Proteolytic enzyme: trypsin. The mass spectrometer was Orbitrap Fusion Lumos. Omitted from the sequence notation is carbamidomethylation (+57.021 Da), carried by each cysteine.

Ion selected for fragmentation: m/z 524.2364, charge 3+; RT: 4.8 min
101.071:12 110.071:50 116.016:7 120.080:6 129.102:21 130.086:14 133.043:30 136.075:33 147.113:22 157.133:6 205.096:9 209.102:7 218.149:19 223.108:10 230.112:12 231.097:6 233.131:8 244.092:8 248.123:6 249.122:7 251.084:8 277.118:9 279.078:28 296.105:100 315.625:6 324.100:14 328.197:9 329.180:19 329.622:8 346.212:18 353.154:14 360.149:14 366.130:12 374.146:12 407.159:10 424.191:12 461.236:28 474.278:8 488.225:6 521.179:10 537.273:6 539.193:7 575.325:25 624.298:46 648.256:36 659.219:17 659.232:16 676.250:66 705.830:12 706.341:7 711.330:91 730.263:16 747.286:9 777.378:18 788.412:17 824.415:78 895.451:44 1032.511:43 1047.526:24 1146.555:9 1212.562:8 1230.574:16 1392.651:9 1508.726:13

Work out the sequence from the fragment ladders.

Precursor m/z 524.2364 at 3+ works out to 1569.687 Da neutral mass.

y fragments, read from the C-terminus, starting with one water and one proton (19.018):
y1 147.113: +128.095 = K
y2 218.149: +71.036 = A
y3 346.212: +128.063 = Q
y4 461.236: +115.024 = D
y5 624.298: +163.062 = Y
y6 711.330: +87.032 = S
y7 824.415: +113.085 = L/I
y8 895.451: +71.036 = A
y9 1032.511: +137.060 = H
y10 1146.555: +114.044 = N
MH+ exceeds the last y ion by 424.14, corresponding to an unread stretch

b series, read from the N-terminus, beginning at a proton (1.007):
b2 324.100: +323.093 = possibly C(+57.02) + Y
b4 539.193: +215.093 = possibly N + T, or Q + S
b5 676.250: +137.057 = H
b6 747.286: +71.036 = A

Between the cleavages of b 324.100 and y 1146.555, by the precursor mass: 101.05 = T

So far the sequence reads <323.093>TNHALSYDQAK, with masses in place of the unread parts. Read L as L or I.

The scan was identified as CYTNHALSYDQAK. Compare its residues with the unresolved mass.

Gap 323.093 -> C(+57.02)Y (323.094)
Calculated mass 1569.688 Da; observed 1569.687 Da.

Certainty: 0.99
Assignments: y1 +K (147.113), y2 +A (218.149), y3 +Q (346.212), y4 +D (461.236), y5 +Y (624.298), y6 +S (711.330), y7 +L (824.415), y8 +A (895.451), y9 +H (1032.511), y10 +N (1146.555), y12²⁺ +YT (705.830), b2 +CY (324.100), b4 +TN (539.193), b5 +H (676.250), b6 +A (747.286), b6²⁺ (374.146), y1-H2O (129.102), y1-NH3 (130.086), y3-H2O (328.197), y3-NH3 (329.180), y11-NH3 (1230.574), y12-H2O (1392.651), b4-H2O (521.179), b5-NH3 (659.219), b5-H2O²⁺ (329.622), b6-NH3 (730.263), a1 (133.043), a2 (296.105), a5 (648.256), HA internal (209.102), DQ internal (244.092), TNH internal (353.154), SYD internal (366.130), YDQ internal (407.159), TNHA internal (424.191), immonium Q (101.071), immonium H (110.071), immonium Y (136.075)